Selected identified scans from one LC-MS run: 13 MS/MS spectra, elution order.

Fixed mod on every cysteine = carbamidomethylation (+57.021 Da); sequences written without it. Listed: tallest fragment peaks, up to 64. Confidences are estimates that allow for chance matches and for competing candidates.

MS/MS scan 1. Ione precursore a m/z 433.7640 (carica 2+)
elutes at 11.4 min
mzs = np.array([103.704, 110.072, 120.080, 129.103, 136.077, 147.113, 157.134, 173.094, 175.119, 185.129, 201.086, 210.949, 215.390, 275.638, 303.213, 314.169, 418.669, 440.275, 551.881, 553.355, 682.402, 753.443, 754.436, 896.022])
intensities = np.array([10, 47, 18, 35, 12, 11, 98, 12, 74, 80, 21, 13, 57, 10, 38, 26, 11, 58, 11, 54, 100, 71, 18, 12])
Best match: LAELHKR
Probability correct: 99%
Peak assignments:
- y1, 175.119
- y2, 303.213
- y3, 440.275
- y4, 553.355
- y5, 682.402
- y6, 753.443
- b2, 185.129
- b3, 314.169
- a2, 157.134
- internal-AE-CO, 173.094
- internal-AE, 201.086
- imm H, 110.072

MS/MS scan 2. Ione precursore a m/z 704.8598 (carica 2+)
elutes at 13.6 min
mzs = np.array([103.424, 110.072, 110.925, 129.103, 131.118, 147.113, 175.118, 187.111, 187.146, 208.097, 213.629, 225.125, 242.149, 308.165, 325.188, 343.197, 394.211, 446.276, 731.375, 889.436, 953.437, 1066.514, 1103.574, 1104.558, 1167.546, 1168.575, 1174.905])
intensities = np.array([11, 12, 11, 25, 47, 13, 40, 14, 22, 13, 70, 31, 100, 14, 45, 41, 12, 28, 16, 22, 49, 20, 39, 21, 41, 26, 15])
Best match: IQTISASM(+15.99)DGNKK
Probability correct: 90%
Peak assignments:
- y1, 147.113
- y4, 446.276
- y9, 953.437
- y10, 1066.514
- y11, 1167.546
- b2, 242.149
- b3, 343.197
- y1-H2O, 129.103
- y9-CH4SO, 889.436
- y11-CH4SO, 1103.574
- b2-NH3, 225.125
- b3-H2O, 325.188

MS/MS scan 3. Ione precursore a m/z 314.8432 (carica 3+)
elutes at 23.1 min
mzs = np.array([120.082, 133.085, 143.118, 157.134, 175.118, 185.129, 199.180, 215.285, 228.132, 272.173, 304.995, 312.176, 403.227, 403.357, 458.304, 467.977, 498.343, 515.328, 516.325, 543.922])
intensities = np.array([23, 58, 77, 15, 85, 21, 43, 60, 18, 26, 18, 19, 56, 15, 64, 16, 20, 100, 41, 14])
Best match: LIAAFDHR
Probability correct: 90%
Peak assignments:
- y1, 175.118
- y2, 312.176
- b5, 516.325
- a2, 199.180
- imm F, 120.082

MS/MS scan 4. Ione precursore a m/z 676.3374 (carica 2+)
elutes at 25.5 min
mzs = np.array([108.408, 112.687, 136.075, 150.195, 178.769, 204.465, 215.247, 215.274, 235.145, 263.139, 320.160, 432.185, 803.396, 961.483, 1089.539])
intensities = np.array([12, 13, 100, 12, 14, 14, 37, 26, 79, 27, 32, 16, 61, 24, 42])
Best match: VYGAGTPCALGSAK
Probability correct: 90%
Peak assignments:
- y8, 803.396
- y10, 961.483
- y12, 1089.539
- b2, 263.139
- b3, 320.160
- a2, 235.145
- imm Y, 136.075

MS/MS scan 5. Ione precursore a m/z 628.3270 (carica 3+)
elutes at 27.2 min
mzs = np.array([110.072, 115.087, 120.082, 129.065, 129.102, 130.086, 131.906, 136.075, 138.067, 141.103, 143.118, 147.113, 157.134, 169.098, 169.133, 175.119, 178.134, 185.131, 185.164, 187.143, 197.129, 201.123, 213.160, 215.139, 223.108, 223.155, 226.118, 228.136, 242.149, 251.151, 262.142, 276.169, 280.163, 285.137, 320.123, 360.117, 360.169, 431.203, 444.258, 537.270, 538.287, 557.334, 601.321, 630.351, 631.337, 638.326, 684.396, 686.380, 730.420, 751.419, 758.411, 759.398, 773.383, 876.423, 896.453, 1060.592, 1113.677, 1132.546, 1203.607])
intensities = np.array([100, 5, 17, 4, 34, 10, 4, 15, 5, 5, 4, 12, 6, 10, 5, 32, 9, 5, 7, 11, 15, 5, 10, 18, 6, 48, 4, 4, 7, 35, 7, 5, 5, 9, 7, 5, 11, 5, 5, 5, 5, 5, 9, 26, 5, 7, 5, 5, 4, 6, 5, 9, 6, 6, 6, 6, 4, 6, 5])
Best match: HITGQTLHVSHGALAHFG
Probability correct: 90%
Peak assignments:
- y2, 223.108
- y3, 360.169
- y4, 431.203
- y9, 896.453
- y11, 1132.546
- b2, 251.151
- b5, 537.270
- b6, 638.326
- b7, 751.419
- a2, 223.155
- internal-GAL, 242.149
- imm H, 110.072
- imm F, 120.082

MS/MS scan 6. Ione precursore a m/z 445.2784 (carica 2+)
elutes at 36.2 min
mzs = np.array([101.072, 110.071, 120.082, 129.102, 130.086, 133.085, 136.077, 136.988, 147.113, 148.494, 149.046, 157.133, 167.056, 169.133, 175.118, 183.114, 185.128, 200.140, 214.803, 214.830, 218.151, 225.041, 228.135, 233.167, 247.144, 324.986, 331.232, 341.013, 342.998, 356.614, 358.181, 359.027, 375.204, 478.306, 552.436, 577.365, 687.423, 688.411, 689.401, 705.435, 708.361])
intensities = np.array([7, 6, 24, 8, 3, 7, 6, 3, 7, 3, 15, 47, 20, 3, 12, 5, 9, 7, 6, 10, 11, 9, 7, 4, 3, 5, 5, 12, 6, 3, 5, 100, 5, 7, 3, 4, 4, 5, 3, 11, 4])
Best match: AIQVFLAK
Probability correct: 99%
Peak assignments:
- y1, 147.113
- y2, 218.151
- y3, 331.232
- y4, 478.306
- y5, 577.365
- y6, 705.435
- b2, 185.128
- y1-H2O, 129.102
- y1-NH3, 130.086
- y2-H2O, 200.140
- y6-NH3, 688.411
- a2, 157.133
- internal-QVF, 375.204
- imm Q, 101.072
- imm F, 120.082

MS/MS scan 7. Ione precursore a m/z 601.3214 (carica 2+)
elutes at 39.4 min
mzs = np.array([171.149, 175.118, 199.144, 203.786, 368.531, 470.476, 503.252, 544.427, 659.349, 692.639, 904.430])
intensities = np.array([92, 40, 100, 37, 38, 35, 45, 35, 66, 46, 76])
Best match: VVVNMGVGEAAR
Probability correct: 90%
Peak assignments:
- y1, 175.118
- y5, 503.252
- y7, 659.349
- y9, 904.430
- b2, 199.144
- a2, 171.149

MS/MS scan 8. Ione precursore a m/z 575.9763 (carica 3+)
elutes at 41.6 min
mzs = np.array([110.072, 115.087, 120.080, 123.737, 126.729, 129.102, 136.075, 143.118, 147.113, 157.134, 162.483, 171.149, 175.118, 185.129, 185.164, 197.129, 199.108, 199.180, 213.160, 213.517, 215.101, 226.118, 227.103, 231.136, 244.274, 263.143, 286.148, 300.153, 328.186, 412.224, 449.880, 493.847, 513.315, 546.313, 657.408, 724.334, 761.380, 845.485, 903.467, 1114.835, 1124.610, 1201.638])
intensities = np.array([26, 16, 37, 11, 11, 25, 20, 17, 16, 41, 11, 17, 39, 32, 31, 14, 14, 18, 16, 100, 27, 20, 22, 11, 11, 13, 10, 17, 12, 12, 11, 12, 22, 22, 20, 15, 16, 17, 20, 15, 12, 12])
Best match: ALLADPEIAASQATAQR
Probability correct: 90%
Peak assignments:
- y1, 175.118
- y7, 761.380
- y9, 903.467
- b2, 185.129
- y2-NH3, 286.148
- a2, 157.134

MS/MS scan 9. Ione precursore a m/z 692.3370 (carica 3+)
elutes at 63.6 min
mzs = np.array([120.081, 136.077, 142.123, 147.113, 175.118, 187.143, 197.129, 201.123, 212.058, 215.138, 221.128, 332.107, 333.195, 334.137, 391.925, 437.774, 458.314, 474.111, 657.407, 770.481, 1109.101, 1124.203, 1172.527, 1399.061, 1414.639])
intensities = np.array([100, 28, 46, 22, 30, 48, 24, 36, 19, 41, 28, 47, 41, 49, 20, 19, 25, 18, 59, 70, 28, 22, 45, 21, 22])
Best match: LTFADIELDEETHEVWK
Probability correct: 90%
Peak assignments:
- y1, 147.113
- y2, 333.195
- y9, 1172.527
- y11, 1414.639
- b2, 215.138
- b2-H2O, 197.129
- a2, 187.143
- internal-FAD, 334.137
- imm F, 120.081

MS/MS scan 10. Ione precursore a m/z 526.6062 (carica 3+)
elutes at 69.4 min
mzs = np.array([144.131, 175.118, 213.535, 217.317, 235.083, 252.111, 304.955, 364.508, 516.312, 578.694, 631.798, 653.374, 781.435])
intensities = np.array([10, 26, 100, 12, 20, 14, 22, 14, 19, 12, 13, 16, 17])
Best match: NHAMMLVQHLLDR
Probability correct: 90%
Peak assignments:
- y1, 175.118
- y4, 516.312
- y5, 653.374
- y6, 781.435
- b2, 252.111
- b2-NH3, 235.083

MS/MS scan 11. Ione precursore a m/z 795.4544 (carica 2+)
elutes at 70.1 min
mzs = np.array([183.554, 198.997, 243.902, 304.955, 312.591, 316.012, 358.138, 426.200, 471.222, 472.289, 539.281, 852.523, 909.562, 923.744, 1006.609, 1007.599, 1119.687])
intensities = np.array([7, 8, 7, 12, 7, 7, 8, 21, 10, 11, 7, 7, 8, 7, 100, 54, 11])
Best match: GANDLLPPGGLIPLSR
Probability correct: 90%
Peak assignments:
- y4, 472.289
- y9, 909.562
- y10, 1006.609
- y11, 1119.687
- b4, 358.138
- b5, 471.222

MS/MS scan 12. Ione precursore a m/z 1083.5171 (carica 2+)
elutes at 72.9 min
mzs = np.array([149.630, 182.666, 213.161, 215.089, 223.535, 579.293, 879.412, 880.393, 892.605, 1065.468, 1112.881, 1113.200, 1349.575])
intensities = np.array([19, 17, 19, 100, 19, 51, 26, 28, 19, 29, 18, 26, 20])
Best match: IVSLGAFEHFADGAGDAGFER
Probability correct: 90%
Peak assignments:
- y5, 579.293
- y9, 879.412
- y11, 1065.468
- y13, 1349.575
- b2, 213.161

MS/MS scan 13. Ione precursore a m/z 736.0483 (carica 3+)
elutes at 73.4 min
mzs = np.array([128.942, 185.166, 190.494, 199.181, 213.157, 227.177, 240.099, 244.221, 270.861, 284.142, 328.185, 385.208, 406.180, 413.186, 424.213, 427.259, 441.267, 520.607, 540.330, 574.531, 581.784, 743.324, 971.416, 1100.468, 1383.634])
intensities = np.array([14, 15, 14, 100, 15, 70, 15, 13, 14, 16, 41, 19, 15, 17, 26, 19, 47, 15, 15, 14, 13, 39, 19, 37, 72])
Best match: LLVDVIGLPWEEVHAEACR
Probability correct: 90%
Peak assignments:
- y3, 406.180
- y6, 743.324
- y8, 971.416
- y9, 1100.468
- y11, 1383.634
- b2, 227.177
- b4, 441.267
- b5, 540.330
- y7-NH3 2+, 413.186
- a2, 199.181
- internal-LV, 213.157
- internal-LVD, 328.185
- internal-DVIG, 385.208

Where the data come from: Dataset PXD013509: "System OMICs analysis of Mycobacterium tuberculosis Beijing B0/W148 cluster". This sample is of Mycobacterium tuberculosis origin. Proteogenomic and multi-omics characterisation of Mycobacterium tuberculosis strain RUS_B0, a representative of the Beijing B0/W148 cluster, compared with reference strain H37Rv. Label-free proteomics of cultured cells was combined with genome and RNA-seq data to find expression differences, correct gene start sites and identify new genes; the H37Rv proteome came from a separate dataset. Sample conditions: material: cells; medium: Middlebrook 7H9 with OADC; extract: whole-cell lysate, in-gel trypsin digest. Proteins were cut into peptides with trypsin. Mass spectrometer used: Q Exactive.